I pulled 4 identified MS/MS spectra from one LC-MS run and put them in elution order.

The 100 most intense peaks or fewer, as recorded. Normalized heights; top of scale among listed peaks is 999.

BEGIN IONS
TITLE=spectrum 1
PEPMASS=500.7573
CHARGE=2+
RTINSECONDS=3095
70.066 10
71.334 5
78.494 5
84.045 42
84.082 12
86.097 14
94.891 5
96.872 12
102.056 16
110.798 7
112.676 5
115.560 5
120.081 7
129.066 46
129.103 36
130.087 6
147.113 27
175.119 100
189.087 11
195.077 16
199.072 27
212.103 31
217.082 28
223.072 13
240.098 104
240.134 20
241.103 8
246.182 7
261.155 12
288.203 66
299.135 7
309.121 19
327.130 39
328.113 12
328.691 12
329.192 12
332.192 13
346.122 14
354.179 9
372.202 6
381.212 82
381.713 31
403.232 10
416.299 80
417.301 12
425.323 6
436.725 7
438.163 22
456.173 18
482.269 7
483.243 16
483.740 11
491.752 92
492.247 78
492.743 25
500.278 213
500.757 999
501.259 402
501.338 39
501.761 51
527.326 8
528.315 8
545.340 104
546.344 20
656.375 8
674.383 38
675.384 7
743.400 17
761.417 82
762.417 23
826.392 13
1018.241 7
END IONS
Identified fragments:
* 84.045 = a1
* 84.082 = immonium K-NH3
* 86.097 = immonium L/I
* 102.056 = immonium E
* 175.119 = y1
* 189.087 = SE-CO internal
* 199.072 = SE-H2O internal
* 212.103 = a2
* 217.082 = SE internal
* 223.072 = b2-NH3
* 240.098 = b2
* 241.103 = b2 13C
* 288.203 = y2
* 299.135 = a3
* 309.121 = b3-H2O
* 327.130 = b3
* 328.113 = SEE-H2O internal
* 328.691 = y5-H2O++
* 346.122 = SEE internal
* 381.212 = y6++
* 381.713 = y6++ 13C
* 416.299 = y3
* 417.301 = y3 13C
* 436.725 = y7-NH3++
* 438.163 = b4-H2O
* 456.173 = b4
* 491.752 = parent-H2O++
* 492.247 = parent-NH3++
* 500.757 = parent++
* 501.259 = parent++ 13C
* 501.761 = parent++ 13C2
* 527.326 = y4-H2O
* 528.315 = y4-NH3
* 545.340 = y4
* 546.344 = y4 13C
* 656.375 = y5-H2O
* 674.383 = y5
* 675.384 = y5 13C
* 743.400 = y6-H2O
* 761.417 = y6
* 762.417 = y6 13C
* 826.392 = b7
Peptide call: [-17.0265]-QQSEEKLR
Confidence: 0.99
Calculated monoisotopic mass: 999.4985 Da; Cleavages seen: 6 of 7; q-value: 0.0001; Protein match: 5'-3' exoribonuclease 1 (XRN1, P22147); Neutral mass: 999.500 Da

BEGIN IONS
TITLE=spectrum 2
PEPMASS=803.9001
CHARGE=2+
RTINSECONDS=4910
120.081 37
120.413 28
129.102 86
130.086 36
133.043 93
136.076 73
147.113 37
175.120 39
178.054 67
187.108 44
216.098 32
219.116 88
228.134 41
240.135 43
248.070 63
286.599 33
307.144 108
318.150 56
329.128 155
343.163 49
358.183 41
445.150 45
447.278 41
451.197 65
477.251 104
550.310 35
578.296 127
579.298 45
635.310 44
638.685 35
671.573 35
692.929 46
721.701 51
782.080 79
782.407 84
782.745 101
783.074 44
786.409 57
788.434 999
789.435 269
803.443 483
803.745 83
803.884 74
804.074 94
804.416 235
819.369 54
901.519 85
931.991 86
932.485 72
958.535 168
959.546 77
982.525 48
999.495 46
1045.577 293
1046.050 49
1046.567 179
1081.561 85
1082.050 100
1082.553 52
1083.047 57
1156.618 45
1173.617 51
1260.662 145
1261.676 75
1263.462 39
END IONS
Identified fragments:
* 129.102 = y1-H2O
* 130.086 = y1-NH3
* 133.043 = immonium C(cam)
* 147.113 = y1
* 187.108 = b2
* 216.098 = SQ internal
* 248.070 = SC[+57.0215] internal
* 307.144 = y2
* 329.128 = b3-H2O
* 477.251 = y4
* 578.296 = y5
* 579.298 = y5 13C
* 788.434 = y7
* 789.435 = y7 13C
* 819.369 = b8
* 901.519 = y8
* 958.535 = y9
* 959.546 = y9 13C
* 1045.577 = y10
* 1260.662 = y12
* 1261.676 = y12 13C
Peptide call: VSC[+57.0215]SQSGIPLTGLC[+57.0215]K
Confidence: 0.99
Calculated monoisotopic mass: 1605.7855 Da; Cleavages seen: 10 of 14; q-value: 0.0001; Protein match: DNA repair and recombination protein RDH54 (RDH54, P38086); Neutral mass: 1605.786 Da

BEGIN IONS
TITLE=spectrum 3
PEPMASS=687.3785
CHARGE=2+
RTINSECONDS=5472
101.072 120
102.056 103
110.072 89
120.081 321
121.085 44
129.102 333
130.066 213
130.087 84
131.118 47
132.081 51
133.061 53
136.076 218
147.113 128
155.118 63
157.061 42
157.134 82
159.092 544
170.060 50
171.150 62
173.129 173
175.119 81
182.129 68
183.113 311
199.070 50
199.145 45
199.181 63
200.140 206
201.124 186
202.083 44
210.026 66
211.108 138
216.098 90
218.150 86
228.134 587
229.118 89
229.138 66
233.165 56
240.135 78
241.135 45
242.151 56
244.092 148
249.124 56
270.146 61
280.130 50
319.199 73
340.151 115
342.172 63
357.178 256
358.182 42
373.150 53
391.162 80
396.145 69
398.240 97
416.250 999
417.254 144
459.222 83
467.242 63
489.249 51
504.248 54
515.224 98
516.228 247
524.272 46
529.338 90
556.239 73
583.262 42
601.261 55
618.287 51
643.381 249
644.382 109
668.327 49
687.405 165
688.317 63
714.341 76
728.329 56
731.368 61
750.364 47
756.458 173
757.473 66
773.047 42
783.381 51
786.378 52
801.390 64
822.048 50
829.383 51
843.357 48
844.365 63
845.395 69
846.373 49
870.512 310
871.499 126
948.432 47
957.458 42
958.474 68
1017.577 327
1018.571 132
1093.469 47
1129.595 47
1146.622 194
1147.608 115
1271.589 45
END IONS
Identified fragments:
* 102.056 = immonium E
* 120.081 = immonium F
* 121.085 = immonium F 13C
* 129.102 = y1-H2O
* 130.087 = y1-NH3
* 147.113 = y1
* 200.140 = a2
* 201.124 = y2-NH3
* 211.108 = b2-NH3
* 216.098 = NE-CO internal
* 218.150 = y2
* 228.134 = b2
* 229.138 = b2 13C
* 244.092 = NE internal
* 270.146 = PTA internal
* 319.199 = y3
* 340.151 = b3-NH3
* 357.178 = b3
* 358.182 = b3 13C
* 373.150 = NEF-H2O internal
* 391.162 = NEF internal
* 398.240 = y4-H2O
* 416.250 = y4
* 417.254 = y4 13C
* 489.249 = FNIN internal
* 504.248 = b4
* 529.338 = y5
* 601.261 = b5-NH3
* 618.287 = b5
* 643.381 = y6
* 644.382 = y6 13C
* 714.341 = b6-NH3
* 731.368 = b6
* 756.458 = y7
* 870.512 = y8
* 1017.577 = y9
* 1018.571 = y9 13C
* 1129.595 = y10-NH3
* 1146.622 = y10
Peptide call: LNEFNINIPTAK
Confidence: 0.99
Calculated monoisotopic mass: 1372.7351 Da; Cleavages seen: 10 of 11; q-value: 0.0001; Protein match: ATP-dependent RNA helicase DBP6 (DBP6, P53734); Neutral mass: 1372.742 Da

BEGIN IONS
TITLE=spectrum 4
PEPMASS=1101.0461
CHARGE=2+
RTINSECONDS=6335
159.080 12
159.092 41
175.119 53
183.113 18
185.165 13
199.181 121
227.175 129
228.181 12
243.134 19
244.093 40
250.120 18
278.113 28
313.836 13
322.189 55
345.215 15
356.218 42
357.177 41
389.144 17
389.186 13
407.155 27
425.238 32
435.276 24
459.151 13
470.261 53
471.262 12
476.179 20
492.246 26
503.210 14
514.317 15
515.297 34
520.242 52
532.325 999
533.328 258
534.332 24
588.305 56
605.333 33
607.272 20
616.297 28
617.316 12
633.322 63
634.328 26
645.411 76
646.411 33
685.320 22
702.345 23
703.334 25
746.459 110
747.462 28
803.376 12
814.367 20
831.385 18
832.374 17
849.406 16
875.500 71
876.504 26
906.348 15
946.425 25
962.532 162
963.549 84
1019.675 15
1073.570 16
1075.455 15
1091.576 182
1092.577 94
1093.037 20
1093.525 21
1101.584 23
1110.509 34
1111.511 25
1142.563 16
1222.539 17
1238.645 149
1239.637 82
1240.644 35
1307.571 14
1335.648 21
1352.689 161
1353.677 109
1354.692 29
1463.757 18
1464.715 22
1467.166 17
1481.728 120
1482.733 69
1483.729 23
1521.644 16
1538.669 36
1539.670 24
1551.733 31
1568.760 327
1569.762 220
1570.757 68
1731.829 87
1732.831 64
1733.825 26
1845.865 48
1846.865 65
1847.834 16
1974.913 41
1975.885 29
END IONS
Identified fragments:
* 175.119 = y1
* 199.181 = a2
* 227.175 = b2
* 228.181 = b2 13C
* 243.134 = LE internal
* 244.093 = EN internal
* 250.120 = NY-CO internal
* 278.113 = NY internal
* 322.189 = y2
* 356.218 = b3
* 357.177 = LEN internal
* 389.144 = ENY-H2O internal
* 407.155 = ENY internal
* 435.276 = y3
* 470.261 = b4
* 471.262 = b4 13C
* 514.317 = y4-H2O
* 515.297 = y4-NH3
* 520.242 = LENY internal
* 532.325 = y4
* 533.328 = y4 13C
* 534.332 = y4 13C2
* 605.333 = a5
* 616.297 = b5-NH3
* 633.322 = b5
* 634.328 = b5 13C
* 645.411 = y5
* 646.411 = y5 13C
* 702.345 = b6-H2O
* 703.334 = b6-NH3
* 746.459 = y6
* 747.462 = y6 13C
* 831.385 = b7-H2O
* 832.374 = b7-NH3
* 849.406 = b7
* 875.500 = y7
* 876.504 = y7 13C
* 946.425 = b8-NH3
* 962.532 = y8
* 1073.570 = y9-H2O
* 1091.576 = y9
* 1092.577 = y9 13C
* 1110.509 = b9
* 1111.511 = b9 13C
* 1222.539 = b10-NH3
* 1238.645 = y10
* 1335.648 = y11-NH3
* 1352.689 = y11
* 1464.715 = y12-NH3
* 1481.728 = y12
* 1482.733 = y12 13C
* 1483.729 = y12 13C2
* 1538.669 = b13-H2O
* 1539.670 = b13-H2O 13C
* 1551.733 = y13-NH3
* 1568.760 = y13
* 1569.762 = y13 13C
* 1570.757 = y13 13C2
* 1731.829 = y14
* 1732.831 = y14 13C
* 1733.825 = y14 13C2
* 1845.865 = y15
* 1846.865 = y15 13C
* 1974.913 = y16
Peptide call: ILENYSENFESETIPLFR
Confidence: 0.99
Calculated monoisotopic mass: 2200.0688 Da; Cleavages seen: 16 of 17; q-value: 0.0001; Protein match: Nucleolar pre-ribosomal-associated protein 2 (URB2, P47108); Neutral mass: 2200.078 Da

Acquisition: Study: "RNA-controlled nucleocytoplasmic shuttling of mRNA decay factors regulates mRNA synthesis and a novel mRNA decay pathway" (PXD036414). Species sampled: Saccharomyces cerevisiae. The study asks how nucleocytoplasmic shuttling of the yeast mRNA decay factor Xrn1, imported by the karyopherin Kap120 through two nuclear localization sequences, controls mRNA synthesis and decay. Proteomics runs profile the interactome of FLAG-tagged Xrn1 purified from yeast. Conditions of this sample: treatment: anti-FLAG pull-down (bait Xrn1-FLAG); extract: SDS-PAGE in-gel tryptic digest. The proteins had been digested by trypsin. How were the spectra acquired? On Q Exactive, using HCD.